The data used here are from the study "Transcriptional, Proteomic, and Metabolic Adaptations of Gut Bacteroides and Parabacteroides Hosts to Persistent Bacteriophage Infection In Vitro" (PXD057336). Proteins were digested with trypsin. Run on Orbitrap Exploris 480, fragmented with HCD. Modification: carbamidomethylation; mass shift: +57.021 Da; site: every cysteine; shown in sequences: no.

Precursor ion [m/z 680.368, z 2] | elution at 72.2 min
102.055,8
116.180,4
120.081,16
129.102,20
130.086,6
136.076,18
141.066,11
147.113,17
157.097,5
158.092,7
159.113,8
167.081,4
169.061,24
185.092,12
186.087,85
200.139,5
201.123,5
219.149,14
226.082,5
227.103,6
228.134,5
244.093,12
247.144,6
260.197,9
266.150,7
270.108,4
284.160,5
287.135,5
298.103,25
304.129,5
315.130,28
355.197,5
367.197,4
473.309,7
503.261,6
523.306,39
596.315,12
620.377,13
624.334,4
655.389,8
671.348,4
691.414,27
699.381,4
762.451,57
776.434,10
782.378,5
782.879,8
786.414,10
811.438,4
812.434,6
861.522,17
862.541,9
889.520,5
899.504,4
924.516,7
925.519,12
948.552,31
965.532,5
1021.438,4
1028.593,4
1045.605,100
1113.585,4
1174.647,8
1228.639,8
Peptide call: ANEPSVAAFNVIK (prob. 99%)
Modified residues: none
Calculated mass: 1358.7194 Da
Matched intensity: 72%
Backbone bonds with an ion: 10 of 12
Stretches of unproven order: A1-N2, N10-V11
Matched peaks:
102.055,8 imm E
116.180,4 ?
120.081,16 imm F
129.102,20 y1-H2O
130.086,6 y1-NH3
136.076,18 ?
141.066,11 ?
147.113,17 y1
157.097,5 internal PS-CO
158.092,7 a2
159.113,8 ?
167.081,4 internal PS-H2O
169.061,24 b2-NH3
185.092,12 internal PS
186.087,85 b2
200.139,5 ?
201.123,5 ?
219.149,14 ?
226.082,5 internal NE-H2O
227.103,6 internal EP
228.134,5 ?
244.093,12 internal NE
247.144,6 ?
260.197,9 y2
266.150,7 internal PSV-H2O
270.108,4 ?
284.160,5 internal PSV
287.135,5 a3
298.103,25 b3-NH3
304.129,5 ?
315.130,28 b3
355.197,5 internal PSVA
367.197,4 ?
473.309,7 y4
503.261,6 ?
523.306,39 y10²⁺
596.315,12 ?
620.377,13 y5
624.334,4 ?
655.389,8 ?
671.348,4 ?
691.414,27 y6
699.381,4 ?
762.451,57 y7
776.434,10 ?
782.378,5 ?
782.879,8 ?
786.414,10 ?
811.438,4 ?
812.434,6 ?
861.522,17 y8
862.541,9 ?
889.520,5 ?
899.504,4 ?
924.516,7 ?
925.519,12 ?
948.552,31 y9
965.532,5 ?
1021.438,4 ?
1028.593,4 ?
1045.605,100 y10
1113.585,4 ?
1174.647,8 y11
1228.639,8 ?